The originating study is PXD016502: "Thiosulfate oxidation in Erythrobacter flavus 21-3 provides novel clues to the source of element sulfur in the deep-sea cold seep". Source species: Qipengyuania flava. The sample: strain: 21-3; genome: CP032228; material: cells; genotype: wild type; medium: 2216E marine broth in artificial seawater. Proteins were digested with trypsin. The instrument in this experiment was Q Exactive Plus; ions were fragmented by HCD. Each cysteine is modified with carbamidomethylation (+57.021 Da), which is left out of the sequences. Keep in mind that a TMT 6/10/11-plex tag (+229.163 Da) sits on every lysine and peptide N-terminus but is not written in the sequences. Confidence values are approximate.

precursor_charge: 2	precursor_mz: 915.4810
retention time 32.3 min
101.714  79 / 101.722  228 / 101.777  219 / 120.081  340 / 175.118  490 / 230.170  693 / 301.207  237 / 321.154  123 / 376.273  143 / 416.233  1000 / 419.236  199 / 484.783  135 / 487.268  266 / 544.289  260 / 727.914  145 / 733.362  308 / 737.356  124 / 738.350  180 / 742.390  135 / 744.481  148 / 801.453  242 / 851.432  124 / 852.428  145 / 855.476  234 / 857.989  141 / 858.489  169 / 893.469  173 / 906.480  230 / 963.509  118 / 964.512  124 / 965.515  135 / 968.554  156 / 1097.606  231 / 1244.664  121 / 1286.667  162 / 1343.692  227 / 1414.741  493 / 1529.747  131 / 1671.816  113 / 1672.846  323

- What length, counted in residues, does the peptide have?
  The peptide has 14 residues.

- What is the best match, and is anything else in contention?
  AN(+0.98)AGPTLIEFFTYR
Match confidence: high, 99%
Other possibilities: none

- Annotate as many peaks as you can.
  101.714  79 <none> / 101.722  228 <none> / 101.777  219 <none> / 120.081  340 <imm(F)> / 175.118  490 <y(1)> / 230.170  693 <cleaved tag> / 301.207  237 <b(1)> / 321.154  123 <y(2)-NH3> / 376.273  143 <none> / 416.233  1000 <b(2)> / 419.236  199 <none> / 484.783  135 <none> / 487.268  266 <b(3)> / 544.289  260 <b(4)> / 727.914  145 <none> / 733.362  308 <y(5)> / 737.356  124 <none> / 738.350  180 <none> / 742.390  135 <b(6)> / 744.481  148 <none> / 801.453  242 <none> / 851.432  124 <none> / 852.428  145 <none> / 855.476  234 <b(7)> / 857.989  141 <none> / 858.489  169 <none> / 893.469  173 <none> / 906.480  230 <precursor-H2O++> / 963.509  118 <none> / 964.512  124 <none> / 965.515  135 <none> / 968.554  156 <b(8)> / 1097.606  231 <b(9)> / 1244.664  121 <b(10)> / 1286.667  162 <y(10)> / 1343.692  227 <y(11)> / 1414.741  493 <y(12)> / 1529.747  131 <y(13)> / 1671.816  113 <none> / 1672.846  323 <none>

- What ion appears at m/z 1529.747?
  The ion y(13) gives the peak at m/z 1529.747; it corresponds to the last 13 residues (NAGPTLIEFFTYR), charge 1+.

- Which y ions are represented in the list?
  y1, y5, y10, y11, y12 and y13.

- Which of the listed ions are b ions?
  b1, b2, b3, b4, b6, b7, b8, b9 and b10.